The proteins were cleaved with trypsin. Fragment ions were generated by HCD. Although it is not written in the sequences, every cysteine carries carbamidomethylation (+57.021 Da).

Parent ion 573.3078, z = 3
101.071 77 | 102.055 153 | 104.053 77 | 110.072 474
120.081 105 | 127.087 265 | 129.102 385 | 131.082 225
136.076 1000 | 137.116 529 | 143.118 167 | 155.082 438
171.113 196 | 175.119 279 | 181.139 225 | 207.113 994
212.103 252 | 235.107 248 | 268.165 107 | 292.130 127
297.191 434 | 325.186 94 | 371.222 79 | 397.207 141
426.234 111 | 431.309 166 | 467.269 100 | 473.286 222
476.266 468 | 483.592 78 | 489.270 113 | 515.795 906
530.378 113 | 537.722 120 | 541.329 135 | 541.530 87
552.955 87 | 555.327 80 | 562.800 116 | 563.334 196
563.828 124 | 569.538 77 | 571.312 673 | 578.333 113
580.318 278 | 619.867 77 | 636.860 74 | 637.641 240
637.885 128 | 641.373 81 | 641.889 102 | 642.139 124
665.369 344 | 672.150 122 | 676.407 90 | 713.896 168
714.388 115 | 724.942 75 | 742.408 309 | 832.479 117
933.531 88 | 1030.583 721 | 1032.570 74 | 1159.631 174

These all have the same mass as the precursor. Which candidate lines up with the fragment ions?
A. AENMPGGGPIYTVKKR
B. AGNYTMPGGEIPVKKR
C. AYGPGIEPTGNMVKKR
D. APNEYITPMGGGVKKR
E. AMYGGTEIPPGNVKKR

Option C, AYGPGIEPTGNMVKKR. The b and y ions that match come to 3 for A, 3 for B, 16 for C, 6 for D and 4 for E.

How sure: very strong
Fragment matches:
ion	m/z
immonium E	102.055
immonium M	104.053
int GP-CO	127.087
immonium Y	136.076
int GI-CO	143.118
int GP	155.082
int GI	171.113
y1	175.119
a2	207.113
int GPG	212.103
b2	235.107
int PGI	268.165
b3	292.130
int GPGI	325.186
int PGIE	397.207
y3	431.309
y8^2+	467.269
y13^3+	476.266
y9^2+	515.795
y4	530.378
y10-H2O^2+	571.312
y10^2+	580.318
y11^2+	636.860
y12^2+	665.369
y13^2+	713.896
y14^2+	742.408
y7	832.479
y8	933.531
y9	1030.583
y10	1159.631